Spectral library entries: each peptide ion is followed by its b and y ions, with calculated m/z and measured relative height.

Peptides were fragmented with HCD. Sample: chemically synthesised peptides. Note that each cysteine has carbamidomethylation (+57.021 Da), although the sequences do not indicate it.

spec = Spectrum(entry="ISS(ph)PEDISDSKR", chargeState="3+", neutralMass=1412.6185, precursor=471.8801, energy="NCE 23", peak_list=[(650.774, 100, "y11^2+"), (523.759, 91, "y9^2+"), (607.258, 43, "y10^2+"), (201.123, 26, "b2"), (592.305, 24, "y5"), (353.198, 21, "y6^2+"), (709.244, 17, "b6"), (368.122, 10, "b3"), (296.656, 9, "y5^2+"), (505.273, 9, "y4"), (175.119, 7, "y1"), (195.627, 7, "y3^2+"), (475.233, 6, "y8^2+"), (410.712, 5, "y7^2+"), (390.246, 4, "y3"), (820.416, 4, "y7"), (705.389, 3, "y6"), (253.140, 2, "y4^2+")])

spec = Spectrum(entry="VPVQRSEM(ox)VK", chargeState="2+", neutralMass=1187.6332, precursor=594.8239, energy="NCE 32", peak_list=[(545.290, 100, "y9^2+"), (147.113, 15, "y1"), (472.237, 15, "b8^2+"), (943.467, 13, "b8"), (197.128, 11, "b2"), (992.519, 11, "y8"), (246.181, 8, "y2"), (796.431, 6, "b7"), (893.451, 6, "y7"), (1042.535, 6, "b9"), (1089.572, 6, "y9"), (296.197, 3, "b3"), (393.217, 3, "y3"), (521.771, 3, "b9^2+"), (398.719, 2, "b7^2+"), (447.229, 2, "y7^2+")])

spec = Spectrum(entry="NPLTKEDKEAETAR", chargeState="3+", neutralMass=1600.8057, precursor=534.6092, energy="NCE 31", peak_list=[(547.283, 100, "y5"), (676.326, 84, "y6"), (528.272, 40, "b9^2+"), (476.246, 37, "y4"), (347.204, 28, "y3"), (744.389, 25, "y13^2+"), (798.399, 23, "b7"), (402.714, 22, "y7^2+"), (460.228, 22, "y8^2+"), (1048.491, 18, "y9"), (563.791, 14, "b10^2+"), (683.372, 14, "b6"), (175.119, 13, "y1"), (463.751, 13, "b8^2+"), (639.320, 12, "y11^2+"), (804.421, 12, "y7"), (919.448, 10, "y8"), (524.749, 7, "y9^2+"), (628.312, 6, "b11^2+"), (678.836, 6, "b12^2+"), (246.156, 5, "y2"), (554.330, 5, "b5"), (926.494, 5, "b8"), (426.235, 3, "b4"), (399.703, 2, "b7^2+"), (714.354, 2, "b13^2+"), (274.145, 1, "y5^2+"), (338.667, 1, "y6^2+"), (1055.537, 1, "b9")])

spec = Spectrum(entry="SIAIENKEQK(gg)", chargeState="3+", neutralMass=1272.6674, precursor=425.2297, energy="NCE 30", peak_list=[(201.123, 100, "b2"), (889.437, 86, "y6"), (261.156, 44, "y1"), (760.395, 44, "y5"), (646.352, 30, "y4"), (272.160, 28, "b3"), (389.214, 15, "y2"), (518.257, 12, "y3"), (501.764, 9, "y7^2+"), (537.283, 9, "y8^2+")])

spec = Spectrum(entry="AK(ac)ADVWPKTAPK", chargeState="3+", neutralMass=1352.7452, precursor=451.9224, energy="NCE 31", peak_list=[(641.398, 100, "y6"), (242.150, 36, "b2"), (556.809, 26, "y10^2+"), (827.477, 23, "y7"), (244.166, 22, "y2"), (414.242, 14, "y7^2+"), (321.203, 12, "y6^2+"), (416.250, 12, "y4"), (147.113, 9, "y1"), (521.290, 9, "y9^2+"), (544.345, 9, "y5"), (527.282, 7, "b5"), (313.187, 6, "b3"), (315.203, 6, "y3"), (463.777, 6, "y8^2+"), (641.861, 5, "y11^2+"), (926.546, 5, "y8"), (1041.573, 4, "y9"), (713.362, 3, "b6"), (604.327, 2, "b11^2+"), (520.282, 1, "b9^2+"), (1039.557, 1, "b9"), (1112.610, 1, "y10")])

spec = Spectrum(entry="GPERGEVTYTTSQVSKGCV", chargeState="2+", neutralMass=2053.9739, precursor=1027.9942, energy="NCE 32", peak_list=[(550.265, 100, "y5"), (463.233, 62, "y4"), (889.439, 51, "b17^2+"), (1505.723, 43, "b14"), (969.455, 41, "b18^2+"), (989.469, 38, "b9"), (1406.655, 38, "b13"), (1090.516, 27, "b10"), (649.334, 24, "y6"), (725.358, 24, "b7"), (626.289, 22, "b6"), (1191.564, 22, "b11"), (1592.755, 19, "b15"), (440.225, 16, "b4"), (703.831, 16, "b13^2+"), (864.424, 16, "y8"), (826.405, 14, "b8"), (886.436, 14, "y16^2+"), (1278.596, 14, "b12"), (278.117, 11, "y2"), (639.802, 11, "b12^2+"), (808.385, 8, "y15^2+"), (1330.631, 8, "y12")])

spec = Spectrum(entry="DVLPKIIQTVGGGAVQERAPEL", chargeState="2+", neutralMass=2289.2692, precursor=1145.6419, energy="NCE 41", peak_list=[(1183.607, 100, "y12"), (215.103, 98, "b2"), (585.336, 52, "y5"), (1282.675, 43, "y13"), (666.419, 42, "b6"), (1383.723, 41, "y14"), (1126.585, 33, "y11"), (358.197, 29, "y3"), (1511.781, 22, "y15"), (328.187, 20, "b3"), (714.378, 19, "y6"), (842.437, 18, "y7"), (1069.564, 16, "y10"), (941.505, 12, "y8"), (429.234, 10, "y4"), (1012.542, 8, "y9"), (779.503, 7, "b7"), (982.052, 6, "y19^2+"), (1624.865, 6, "y16"), (132.102, 4, "y1")])

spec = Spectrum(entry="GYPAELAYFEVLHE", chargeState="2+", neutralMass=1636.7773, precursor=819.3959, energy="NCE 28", peak_list=[(709.354, 100, "y12^2+"), (1007.483, 38, "y8"), (936.446, 33, "y7"), (1120.567, 21, "y9"), (285.119, 20, "y2"), (773.383, 17, "y6"), (1249.610, 15, "y10"), (1417.700, 10, "y12"), (398.203, 9, "y3"), (518.225, 9, "b5"), (626.314, 9, "y5"), (1320.647, 9, "y11"), (497.272, 8, "y4"), (631.309, 8, "b6"), (318.145, 7, "b3"), (702.346, 5, "b7"), (221.092, 4, "b2"), (389.182, 4, "b4"), (148.060, 1, "y1"), (790.885, 1, "y13^2+"), (865.409, 1, "b8")])

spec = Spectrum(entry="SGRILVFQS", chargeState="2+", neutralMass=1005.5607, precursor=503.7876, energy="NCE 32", peak_list=[(626.398, 100, "b6"), (773.467, 55, "b7"), (527.330, 29, "b5"), (234.108, 9, "y2"), (106.050, 8, "y1"), (301.162, 5, "b3"), (901.525, 5, "b8"), (414.246, 4, "b4"), (313.703, 3, "b6^2+"), (381.177, 3, "y3"), (264.169, 2, "b5^2+"), (387.237, 2, "b7^2+")])